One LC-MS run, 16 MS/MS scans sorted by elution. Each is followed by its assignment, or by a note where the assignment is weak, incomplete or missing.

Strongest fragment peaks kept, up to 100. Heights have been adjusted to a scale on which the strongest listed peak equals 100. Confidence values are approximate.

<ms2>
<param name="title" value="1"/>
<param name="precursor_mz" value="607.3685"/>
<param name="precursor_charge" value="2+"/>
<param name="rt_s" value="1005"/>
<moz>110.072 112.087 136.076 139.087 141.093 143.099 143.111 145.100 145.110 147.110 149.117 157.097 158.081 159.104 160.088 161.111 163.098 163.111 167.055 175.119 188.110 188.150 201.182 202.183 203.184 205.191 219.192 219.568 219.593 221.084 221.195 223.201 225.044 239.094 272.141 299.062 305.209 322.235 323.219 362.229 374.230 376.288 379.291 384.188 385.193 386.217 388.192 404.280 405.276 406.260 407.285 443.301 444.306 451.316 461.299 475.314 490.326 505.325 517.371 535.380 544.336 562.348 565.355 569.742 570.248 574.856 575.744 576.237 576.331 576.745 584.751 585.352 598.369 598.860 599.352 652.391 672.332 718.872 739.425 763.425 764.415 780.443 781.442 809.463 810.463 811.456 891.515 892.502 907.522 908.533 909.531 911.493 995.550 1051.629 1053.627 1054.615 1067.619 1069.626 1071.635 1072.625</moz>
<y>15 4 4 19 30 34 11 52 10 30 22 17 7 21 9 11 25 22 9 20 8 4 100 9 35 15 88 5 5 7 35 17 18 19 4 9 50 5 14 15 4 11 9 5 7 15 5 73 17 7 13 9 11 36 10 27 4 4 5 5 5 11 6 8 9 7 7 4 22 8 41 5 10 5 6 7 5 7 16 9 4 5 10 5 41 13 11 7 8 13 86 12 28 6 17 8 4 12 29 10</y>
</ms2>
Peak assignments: y1+ = 451.316, y3+ = 565.355, y4+ = 652.391, y5+ = 739.425, b2+ = 475.314, b3+ = 562.348, b6+ = 763.425, y2-H2O+ = 490.326, b3-H2O+ = 544.336, precursor-H2O++ = 598.369, precursor-NH3++ = 598.860, whole tag = 305.209
Match: [+304.2054]-LGSSGGK[+304.2054]
Match confidence: weak, 40%

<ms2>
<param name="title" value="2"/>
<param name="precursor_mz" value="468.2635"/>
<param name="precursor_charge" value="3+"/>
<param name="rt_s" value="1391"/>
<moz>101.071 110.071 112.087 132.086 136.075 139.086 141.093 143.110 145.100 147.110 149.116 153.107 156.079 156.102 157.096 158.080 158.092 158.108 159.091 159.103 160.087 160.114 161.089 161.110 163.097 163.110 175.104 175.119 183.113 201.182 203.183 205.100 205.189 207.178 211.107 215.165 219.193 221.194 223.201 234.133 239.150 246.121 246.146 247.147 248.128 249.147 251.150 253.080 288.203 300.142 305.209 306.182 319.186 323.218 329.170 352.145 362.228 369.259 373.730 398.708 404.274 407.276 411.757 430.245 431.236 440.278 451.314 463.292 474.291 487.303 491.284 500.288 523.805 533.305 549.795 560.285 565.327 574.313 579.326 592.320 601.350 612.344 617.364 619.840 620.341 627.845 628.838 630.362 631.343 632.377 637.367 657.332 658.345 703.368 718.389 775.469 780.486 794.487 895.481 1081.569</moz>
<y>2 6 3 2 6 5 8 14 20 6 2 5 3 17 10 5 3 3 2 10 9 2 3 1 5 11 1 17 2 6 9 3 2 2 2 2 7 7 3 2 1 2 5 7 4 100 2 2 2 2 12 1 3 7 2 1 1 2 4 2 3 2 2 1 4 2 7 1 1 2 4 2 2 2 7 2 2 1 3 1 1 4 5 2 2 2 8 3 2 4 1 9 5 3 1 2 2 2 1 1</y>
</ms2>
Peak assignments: y1+ = 175.119, y4+ = 431.236, y5+ = 560.285, y6+ = 657.332, y6++ = 329.170, b1+ = 491.284, b3++ = 373.730, b7++ = 579.326, y1-NH3+ = 158.092, y7-NH3++ = 398.708, y8-NH3+ = 895.481, a1+ = 463.292, Imm-Q = 101.071, Imm-R-NH3 = 112.087, Imm-W = 159.091
Match: [+304.2054]-WVRPEGQAR
Match confidence: moderate, 70%

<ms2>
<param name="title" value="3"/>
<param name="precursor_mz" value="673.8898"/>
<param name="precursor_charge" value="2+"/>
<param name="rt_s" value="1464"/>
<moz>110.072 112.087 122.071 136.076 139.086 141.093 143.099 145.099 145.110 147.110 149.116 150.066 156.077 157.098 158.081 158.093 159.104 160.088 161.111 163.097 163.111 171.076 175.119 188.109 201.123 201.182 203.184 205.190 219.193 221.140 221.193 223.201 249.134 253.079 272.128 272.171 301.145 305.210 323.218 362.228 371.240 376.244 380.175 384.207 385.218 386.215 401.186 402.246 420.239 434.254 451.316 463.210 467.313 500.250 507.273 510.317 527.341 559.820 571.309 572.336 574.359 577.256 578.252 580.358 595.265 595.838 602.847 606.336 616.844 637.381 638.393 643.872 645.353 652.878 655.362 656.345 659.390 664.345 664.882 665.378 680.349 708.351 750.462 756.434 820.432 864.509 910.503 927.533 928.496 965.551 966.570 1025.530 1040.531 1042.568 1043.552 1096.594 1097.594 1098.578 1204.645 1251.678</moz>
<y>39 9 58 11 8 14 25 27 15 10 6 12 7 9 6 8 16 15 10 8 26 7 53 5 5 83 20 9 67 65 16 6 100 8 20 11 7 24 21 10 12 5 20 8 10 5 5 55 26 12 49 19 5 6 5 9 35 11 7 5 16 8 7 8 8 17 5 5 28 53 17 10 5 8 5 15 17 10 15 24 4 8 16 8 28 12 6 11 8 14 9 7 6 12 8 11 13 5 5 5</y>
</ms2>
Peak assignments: y1+ = 175.119, y2+ = 272.171, y4+ = 527.341, y8+ = 927.533, b1+ = 420.239, b2+ = 507.273, b3+ = 606.336, b5+ = 820.432, y1-NH3+ = 158.093, y4-NH3+ = 510.317, y8-NH3+ = 910.503, precursor-H2O++ = 664.882, precursor-NH3++ = 665.378, Imm-R-NH3 = 112.087, whole tag = 305.210
Match: [+304.2054]-DSVVDVRPR
Match confidence: moderate, 65%

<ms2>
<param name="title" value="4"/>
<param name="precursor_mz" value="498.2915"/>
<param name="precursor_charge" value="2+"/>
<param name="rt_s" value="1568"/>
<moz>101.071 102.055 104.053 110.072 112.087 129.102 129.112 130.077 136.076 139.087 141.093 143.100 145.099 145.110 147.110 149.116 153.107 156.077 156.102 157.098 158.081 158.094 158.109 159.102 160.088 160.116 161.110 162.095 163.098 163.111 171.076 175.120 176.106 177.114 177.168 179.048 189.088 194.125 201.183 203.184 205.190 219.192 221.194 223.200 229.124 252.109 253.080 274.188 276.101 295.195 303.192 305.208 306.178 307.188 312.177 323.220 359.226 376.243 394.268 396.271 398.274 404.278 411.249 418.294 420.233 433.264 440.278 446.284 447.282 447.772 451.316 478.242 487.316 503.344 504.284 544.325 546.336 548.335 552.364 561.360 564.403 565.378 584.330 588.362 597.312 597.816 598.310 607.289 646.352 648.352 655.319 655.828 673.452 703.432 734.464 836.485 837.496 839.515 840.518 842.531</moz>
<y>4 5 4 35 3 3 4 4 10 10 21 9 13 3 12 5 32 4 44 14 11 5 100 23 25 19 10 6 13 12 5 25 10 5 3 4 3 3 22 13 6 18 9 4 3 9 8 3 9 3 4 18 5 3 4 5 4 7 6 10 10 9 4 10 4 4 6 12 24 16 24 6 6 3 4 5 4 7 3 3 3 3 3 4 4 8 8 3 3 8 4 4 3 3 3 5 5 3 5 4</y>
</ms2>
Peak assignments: no assignments
Match: none found

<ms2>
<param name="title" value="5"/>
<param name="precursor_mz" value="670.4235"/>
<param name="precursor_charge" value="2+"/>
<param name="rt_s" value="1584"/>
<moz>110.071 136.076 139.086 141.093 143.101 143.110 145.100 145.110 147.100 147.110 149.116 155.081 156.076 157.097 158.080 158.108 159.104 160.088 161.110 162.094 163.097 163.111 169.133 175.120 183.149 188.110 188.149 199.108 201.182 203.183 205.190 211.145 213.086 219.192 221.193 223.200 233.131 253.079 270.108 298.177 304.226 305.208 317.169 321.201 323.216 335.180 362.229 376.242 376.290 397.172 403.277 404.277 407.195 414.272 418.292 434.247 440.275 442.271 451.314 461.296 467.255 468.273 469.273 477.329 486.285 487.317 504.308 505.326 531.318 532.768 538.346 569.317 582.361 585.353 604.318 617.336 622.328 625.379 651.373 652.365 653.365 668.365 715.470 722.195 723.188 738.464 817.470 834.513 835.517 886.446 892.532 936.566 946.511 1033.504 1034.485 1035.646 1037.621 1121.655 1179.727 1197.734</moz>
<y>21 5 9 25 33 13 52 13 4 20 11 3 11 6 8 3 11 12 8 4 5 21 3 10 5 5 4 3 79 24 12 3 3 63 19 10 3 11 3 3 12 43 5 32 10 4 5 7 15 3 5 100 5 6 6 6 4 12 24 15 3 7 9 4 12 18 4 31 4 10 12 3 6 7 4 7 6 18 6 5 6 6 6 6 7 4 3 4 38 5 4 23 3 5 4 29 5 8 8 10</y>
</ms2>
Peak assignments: y1+ = 451.314, y2+ = 538.346, y3+ = 625.379, y4+ = 738.464, y5+ = 835.517, y6+ = 936.566, b1+ = 404.277, b2+ = 505.326, b4+ = 715.470, b2-H2O+ = 487.317, a1+ = 376.290, a2+ = 477.329
Match: [+304.2054]-VTPISSK[+304.2054]
Match confidence: strong, 90%
PTMs: an iTRAQ 8-plex tag on the N-terminus and an iTRAQ 8-plex tag on K7 | Share of listed intensity explained: 24%

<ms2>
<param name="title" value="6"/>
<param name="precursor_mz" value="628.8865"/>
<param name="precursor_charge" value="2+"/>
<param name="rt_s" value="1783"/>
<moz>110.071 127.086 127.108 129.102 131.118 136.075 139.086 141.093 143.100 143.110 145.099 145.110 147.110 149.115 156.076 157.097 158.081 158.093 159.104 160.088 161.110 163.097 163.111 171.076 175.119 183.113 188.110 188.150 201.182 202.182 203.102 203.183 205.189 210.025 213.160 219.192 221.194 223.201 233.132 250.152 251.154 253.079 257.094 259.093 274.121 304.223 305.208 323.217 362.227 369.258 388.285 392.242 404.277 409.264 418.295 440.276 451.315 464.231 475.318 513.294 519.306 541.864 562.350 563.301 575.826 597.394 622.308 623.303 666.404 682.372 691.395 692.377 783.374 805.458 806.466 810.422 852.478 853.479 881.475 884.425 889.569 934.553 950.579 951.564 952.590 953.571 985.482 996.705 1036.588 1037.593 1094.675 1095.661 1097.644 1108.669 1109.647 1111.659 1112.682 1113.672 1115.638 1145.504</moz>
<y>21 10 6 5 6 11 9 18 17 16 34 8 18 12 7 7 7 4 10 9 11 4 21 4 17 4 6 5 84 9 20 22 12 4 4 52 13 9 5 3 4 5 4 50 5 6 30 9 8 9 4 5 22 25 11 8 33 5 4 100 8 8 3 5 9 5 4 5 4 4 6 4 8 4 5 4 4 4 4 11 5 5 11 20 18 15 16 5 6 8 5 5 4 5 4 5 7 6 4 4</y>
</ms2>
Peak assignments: no assignments
Match: unidentified

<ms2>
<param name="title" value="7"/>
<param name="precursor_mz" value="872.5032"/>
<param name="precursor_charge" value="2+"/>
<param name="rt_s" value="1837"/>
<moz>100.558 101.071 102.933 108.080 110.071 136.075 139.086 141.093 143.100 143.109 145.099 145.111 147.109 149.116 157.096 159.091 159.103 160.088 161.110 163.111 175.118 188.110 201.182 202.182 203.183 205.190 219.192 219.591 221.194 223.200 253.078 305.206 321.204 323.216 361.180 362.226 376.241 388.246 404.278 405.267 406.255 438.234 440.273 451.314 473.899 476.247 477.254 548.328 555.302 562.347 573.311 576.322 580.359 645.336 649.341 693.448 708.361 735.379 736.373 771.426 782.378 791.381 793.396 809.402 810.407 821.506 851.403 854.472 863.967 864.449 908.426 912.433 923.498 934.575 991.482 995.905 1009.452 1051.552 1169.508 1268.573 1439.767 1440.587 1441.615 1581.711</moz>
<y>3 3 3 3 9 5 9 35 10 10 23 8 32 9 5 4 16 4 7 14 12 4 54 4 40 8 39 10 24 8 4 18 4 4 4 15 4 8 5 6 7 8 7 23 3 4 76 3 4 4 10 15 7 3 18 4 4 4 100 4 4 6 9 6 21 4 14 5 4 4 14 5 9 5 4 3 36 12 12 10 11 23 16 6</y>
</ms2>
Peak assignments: y1+ = 451.314, y2+ = 580.359, y3+ = 693.448, y4+ = 821.506, y5+ = 934.575, b1+ = 406.255, b5+ = 810.407, b6+ = 923.498, b7+ = 1051.552, y2-H2O+ = 562.347, precursor-NH3++ = 863.967, Imm-Q = 101.071
Match: [+304.2054]-TTTSDIQIEK[+304.2054]
Match confidence: moderate, 80%

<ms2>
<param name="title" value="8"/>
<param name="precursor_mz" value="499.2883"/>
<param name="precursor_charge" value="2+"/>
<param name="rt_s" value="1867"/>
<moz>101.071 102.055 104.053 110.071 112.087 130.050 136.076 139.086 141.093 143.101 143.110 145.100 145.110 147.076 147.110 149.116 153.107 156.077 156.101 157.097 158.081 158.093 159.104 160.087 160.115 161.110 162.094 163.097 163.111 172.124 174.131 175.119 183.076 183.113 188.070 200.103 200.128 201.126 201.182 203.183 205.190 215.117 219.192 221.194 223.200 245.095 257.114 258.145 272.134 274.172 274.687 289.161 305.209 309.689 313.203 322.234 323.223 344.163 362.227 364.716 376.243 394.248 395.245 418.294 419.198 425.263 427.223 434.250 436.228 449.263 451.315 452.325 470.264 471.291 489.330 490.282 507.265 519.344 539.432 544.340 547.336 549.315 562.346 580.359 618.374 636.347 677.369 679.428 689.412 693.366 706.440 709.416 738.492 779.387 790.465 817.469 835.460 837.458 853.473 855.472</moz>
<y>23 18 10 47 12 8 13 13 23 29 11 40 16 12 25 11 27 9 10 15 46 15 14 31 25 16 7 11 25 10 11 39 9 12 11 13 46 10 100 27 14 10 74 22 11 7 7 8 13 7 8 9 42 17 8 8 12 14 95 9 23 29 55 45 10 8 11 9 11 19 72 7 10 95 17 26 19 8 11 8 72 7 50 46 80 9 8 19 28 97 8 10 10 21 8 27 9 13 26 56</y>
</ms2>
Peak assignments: y1+ = 175.119, y3+ = 289.161, y4+ = 436.228, y5+ = 549.315, y6+ = 636.347, b2+ = 449.263, b3+ = 562.346, b4+ = 709.416, y1-NH3+ = 158.093, y2-NH3+ = 215.117, y3-NH3+ = 272.134, y4-NH3+ = 419.198, b3-H2O+ = 544.340, precursor-H2O++ = 490.282, Imm-R-NH3 = 112.087
Match: [+304.2054]-GSIFGGR
Match confidence: moderate, 75%

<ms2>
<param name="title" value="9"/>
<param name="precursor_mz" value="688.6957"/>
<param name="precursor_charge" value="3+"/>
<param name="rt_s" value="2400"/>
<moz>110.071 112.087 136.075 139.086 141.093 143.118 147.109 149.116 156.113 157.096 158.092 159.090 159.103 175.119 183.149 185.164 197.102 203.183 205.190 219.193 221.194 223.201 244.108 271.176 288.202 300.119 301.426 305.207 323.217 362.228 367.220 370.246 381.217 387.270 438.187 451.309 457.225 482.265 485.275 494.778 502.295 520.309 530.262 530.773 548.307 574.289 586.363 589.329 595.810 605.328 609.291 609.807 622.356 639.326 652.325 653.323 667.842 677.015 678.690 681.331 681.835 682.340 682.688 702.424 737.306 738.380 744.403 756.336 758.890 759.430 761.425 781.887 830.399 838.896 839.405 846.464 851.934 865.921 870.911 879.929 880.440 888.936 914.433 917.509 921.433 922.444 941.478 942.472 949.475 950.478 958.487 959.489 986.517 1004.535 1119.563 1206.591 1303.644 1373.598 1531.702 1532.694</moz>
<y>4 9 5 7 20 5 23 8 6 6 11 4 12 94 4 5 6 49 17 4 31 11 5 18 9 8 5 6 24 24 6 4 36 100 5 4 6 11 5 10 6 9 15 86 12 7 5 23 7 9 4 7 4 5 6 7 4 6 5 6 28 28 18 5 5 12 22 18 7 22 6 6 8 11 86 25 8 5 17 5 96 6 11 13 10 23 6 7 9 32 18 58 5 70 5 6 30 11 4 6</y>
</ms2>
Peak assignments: no assignments
Match: not identified

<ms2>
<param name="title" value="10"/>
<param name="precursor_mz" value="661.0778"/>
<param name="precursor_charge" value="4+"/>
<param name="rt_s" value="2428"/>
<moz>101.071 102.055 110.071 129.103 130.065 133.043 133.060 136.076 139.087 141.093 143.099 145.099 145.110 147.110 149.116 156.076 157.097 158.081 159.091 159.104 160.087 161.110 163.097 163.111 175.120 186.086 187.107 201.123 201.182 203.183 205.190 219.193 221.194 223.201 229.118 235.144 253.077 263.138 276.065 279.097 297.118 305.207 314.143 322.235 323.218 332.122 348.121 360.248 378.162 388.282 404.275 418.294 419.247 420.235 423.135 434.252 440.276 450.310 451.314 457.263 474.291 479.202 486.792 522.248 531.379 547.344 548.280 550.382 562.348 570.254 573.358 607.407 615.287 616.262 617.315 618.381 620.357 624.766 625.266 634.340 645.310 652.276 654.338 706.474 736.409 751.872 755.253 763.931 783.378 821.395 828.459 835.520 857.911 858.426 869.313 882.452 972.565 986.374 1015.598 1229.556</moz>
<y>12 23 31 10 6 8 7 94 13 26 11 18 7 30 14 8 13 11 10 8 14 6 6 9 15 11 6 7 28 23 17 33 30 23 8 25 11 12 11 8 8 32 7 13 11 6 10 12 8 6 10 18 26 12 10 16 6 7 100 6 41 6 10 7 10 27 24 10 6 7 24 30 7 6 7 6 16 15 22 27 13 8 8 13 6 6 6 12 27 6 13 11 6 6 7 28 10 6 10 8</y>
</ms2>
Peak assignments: no assignments
Match: no peptide assigned

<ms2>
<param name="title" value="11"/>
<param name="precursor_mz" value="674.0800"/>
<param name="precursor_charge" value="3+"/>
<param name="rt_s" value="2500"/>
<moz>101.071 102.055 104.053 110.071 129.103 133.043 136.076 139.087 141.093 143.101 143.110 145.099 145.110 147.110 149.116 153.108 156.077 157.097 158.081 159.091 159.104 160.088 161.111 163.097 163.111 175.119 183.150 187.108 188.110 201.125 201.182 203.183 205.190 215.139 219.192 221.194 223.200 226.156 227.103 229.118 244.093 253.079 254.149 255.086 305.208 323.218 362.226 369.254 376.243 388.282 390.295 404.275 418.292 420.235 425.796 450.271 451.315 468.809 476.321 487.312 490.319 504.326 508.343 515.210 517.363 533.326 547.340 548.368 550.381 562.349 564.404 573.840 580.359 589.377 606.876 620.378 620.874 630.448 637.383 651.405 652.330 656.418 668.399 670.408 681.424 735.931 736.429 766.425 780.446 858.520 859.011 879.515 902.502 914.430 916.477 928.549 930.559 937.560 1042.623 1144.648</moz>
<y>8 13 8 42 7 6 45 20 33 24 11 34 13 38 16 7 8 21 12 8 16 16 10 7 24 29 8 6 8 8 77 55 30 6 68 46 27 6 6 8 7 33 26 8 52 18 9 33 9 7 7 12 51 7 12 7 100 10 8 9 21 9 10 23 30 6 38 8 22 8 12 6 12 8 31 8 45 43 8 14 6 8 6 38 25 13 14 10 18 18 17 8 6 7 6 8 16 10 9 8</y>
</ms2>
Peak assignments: y1+ = 451.315, y2+ = 550.381, y3+ = 681.424, b1++ = 369.254, b2++ = 425.796, b3++ = 490.319, b4++ = 547.340, b5++ = 620.874, b6++ = 670.408, b7++ = 735.931, precursor-NH3+++ = 668.399, Imm-E = 102.055, Imm-M = 104.053, whole tag = 305.208, b7++ isotope = 736.429
Match: [+304.2054]-K[+304.2054]LENFVMVK[+304.2054]
Match confidence: strong, 90%
PTMs: an iTRAQ 8-plex tag on the N-terminus, an iTRAQ 8-plex tag on K1 and an iTRAQ 8-plex tag on K9 | Share of listed intensity explained: 23%

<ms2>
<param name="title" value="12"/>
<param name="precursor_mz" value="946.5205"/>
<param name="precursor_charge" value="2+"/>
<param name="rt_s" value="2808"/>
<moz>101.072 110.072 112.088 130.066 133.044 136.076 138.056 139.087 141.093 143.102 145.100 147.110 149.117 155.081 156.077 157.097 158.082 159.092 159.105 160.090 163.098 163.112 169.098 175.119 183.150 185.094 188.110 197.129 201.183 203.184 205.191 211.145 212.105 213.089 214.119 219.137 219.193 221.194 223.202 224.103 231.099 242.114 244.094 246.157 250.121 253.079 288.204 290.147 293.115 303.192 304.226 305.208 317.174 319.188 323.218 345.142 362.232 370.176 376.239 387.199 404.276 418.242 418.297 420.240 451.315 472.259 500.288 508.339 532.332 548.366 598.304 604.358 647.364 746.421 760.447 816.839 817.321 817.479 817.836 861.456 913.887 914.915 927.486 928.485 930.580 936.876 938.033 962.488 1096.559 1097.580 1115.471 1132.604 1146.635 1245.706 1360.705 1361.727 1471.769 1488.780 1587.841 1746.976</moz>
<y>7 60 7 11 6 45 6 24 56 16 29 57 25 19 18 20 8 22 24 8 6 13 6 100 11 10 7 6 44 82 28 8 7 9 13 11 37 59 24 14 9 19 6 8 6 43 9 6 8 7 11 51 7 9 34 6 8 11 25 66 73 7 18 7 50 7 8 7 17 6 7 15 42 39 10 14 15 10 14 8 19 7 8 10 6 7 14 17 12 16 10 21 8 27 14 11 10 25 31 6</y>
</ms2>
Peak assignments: no assignments
Match: not identified

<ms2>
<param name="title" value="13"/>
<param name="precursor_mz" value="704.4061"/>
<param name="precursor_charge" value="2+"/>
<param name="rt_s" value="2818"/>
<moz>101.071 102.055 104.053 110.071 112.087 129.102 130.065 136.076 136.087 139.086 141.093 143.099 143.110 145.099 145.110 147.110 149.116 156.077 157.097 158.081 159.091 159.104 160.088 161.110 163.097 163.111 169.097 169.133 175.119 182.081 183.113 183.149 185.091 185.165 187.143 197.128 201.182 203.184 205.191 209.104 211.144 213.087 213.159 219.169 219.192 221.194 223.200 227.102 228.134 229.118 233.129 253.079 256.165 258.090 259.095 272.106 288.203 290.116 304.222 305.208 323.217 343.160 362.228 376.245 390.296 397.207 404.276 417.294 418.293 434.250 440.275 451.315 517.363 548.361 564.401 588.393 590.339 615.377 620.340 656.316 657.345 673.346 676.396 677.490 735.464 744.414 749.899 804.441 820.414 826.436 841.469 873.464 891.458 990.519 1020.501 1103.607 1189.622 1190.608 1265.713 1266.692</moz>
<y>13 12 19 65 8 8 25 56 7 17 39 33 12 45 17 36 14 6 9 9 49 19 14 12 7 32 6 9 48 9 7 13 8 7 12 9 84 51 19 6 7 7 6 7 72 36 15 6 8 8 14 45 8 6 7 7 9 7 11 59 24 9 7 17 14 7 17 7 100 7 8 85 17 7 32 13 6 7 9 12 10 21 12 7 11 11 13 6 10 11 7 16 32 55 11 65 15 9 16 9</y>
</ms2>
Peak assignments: y1+ = 175.119, y5+ = 673.346, y6+ = 820.414, y7+ = 891.458, y8+ = 990.519, b1+ = 418.293, b2+ = 517.363, b3+ = 588.393, b4+ = 735.464, y5-NH3+ = 656.316, a1+ = 390.296, Imm-Q = 101.071, Imm-R-NH3 = 112.087
Match: [+304.2054]-IVAFPC[+57.0215]LQR
Match confidence: weak, 60%

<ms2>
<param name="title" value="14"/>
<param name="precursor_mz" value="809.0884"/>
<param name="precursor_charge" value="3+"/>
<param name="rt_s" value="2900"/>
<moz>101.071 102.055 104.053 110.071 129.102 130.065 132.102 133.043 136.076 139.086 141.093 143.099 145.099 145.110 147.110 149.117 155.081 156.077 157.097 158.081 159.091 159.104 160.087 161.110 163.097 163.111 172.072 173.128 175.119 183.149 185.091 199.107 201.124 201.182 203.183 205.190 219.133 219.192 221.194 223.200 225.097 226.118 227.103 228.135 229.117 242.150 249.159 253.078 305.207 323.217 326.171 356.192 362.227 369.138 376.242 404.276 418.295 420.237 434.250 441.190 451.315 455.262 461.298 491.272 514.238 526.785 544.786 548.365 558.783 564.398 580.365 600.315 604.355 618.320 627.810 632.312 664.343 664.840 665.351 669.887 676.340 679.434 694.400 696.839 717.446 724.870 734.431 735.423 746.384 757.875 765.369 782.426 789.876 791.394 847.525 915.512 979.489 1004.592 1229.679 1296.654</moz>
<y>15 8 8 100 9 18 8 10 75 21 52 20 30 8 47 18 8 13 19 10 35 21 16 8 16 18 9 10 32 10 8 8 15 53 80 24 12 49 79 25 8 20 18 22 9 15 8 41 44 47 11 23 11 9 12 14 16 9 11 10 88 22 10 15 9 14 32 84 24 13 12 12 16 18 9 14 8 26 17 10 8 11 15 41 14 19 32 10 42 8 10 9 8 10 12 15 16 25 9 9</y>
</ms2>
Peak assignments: y1+ = 451.315, y2+ = 548.365, y4+ = 734.431, y5+ = 847.525, b1+ = 362.227, b2+ = 491.272, b3+ = 604.355, b4+ = 717.446, b6+ = 979.489, b7++ = 558.783, b8++ = 632.312, b9++ = 696.839, b10++ = 789.876, Imm-E = 102.055, Imm-M = 104.053, Imm-H = 110.071, Imm-W = 159.091
Match: [+304.2054]-GEIIM[+15.9949]DHFEWLGEPK[+304.2054]
Match confidence: strong, 95%
PTMs: an iTRAQ 8-plex tag on the N-terminus, oxidation on M5 and an iTRAQ 8-plex tag on K15 | Share of listed intensity explained: 24%

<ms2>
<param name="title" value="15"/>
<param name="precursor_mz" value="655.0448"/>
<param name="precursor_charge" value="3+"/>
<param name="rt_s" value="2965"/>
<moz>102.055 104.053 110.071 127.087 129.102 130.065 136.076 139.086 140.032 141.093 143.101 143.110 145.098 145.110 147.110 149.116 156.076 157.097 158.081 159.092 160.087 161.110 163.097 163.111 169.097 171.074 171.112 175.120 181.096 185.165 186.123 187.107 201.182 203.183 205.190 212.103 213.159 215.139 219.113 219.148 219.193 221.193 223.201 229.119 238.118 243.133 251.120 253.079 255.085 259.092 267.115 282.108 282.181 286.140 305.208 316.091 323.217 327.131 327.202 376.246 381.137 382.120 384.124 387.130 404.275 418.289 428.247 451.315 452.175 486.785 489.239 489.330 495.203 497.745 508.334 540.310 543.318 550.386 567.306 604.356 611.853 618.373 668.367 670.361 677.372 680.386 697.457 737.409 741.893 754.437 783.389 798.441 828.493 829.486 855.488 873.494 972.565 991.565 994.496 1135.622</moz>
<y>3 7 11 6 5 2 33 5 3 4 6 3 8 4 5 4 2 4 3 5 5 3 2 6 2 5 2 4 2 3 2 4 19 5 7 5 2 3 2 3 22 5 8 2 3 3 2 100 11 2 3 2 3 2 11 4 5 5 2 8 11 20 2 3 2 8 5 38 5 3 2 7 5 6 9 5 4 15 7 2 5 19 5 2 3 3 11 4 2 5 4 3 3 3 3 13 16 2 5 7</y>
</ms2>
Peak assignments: y1+ = 451.315, y2+ = 550.386, y3+ = 697.457, y4+ = 828.493, y5+ = 991.565, b1+ = 376.246, b2+ = 489.330, b3+ = 618.373, b6+ = 873.494, b7+ = 972.565, b8+ = 1135.622, b6-H2O+ = 855.488, Imm-E = 102.055, Imm-M = 104.053, Imm-Y = 136.076
Match: [+304.2054]-AIEPTGVYMFVK[+304.2054]
Match confidence: very strong, 99%
PTMs: an iTRAQ 8-plex tag on the N-terminus and an iTRAQ 8-plex tag on K12 | Share of listed intensity explained: 27%

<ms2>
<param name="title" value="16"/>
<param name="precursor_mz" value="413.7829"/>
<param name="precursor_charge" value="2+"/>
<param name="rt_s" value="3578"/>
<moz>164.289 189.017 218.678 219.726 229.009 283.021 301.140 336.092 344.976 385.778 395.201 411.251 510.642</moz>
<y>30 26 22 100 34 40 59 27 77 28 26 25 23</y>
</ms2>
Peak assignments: no assignments
Match: not identified

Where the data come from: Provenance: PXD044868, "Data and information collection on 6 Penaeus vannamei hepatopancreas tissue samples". Taxon: Penaeus vannamei. Shrimp (Penaeus vannamei) were injected with dsRNA against interferon regulatory factor (PvIRF) or control EGFP dsRNA, then infected with white spot syndrome virus 12 h later. Hepatopancreas was collected 12 h after infection, pooled into three subgroups per group, and profiled by iTRAQ quantitative proteomics. Recorded for this sample: material: hepatopancreas; treatment: white spot syndrome virus infection; time: 12 h post infection. The proteins underwent trypsin digestion. Measurements were performed with Q Exactive HF as the instrument.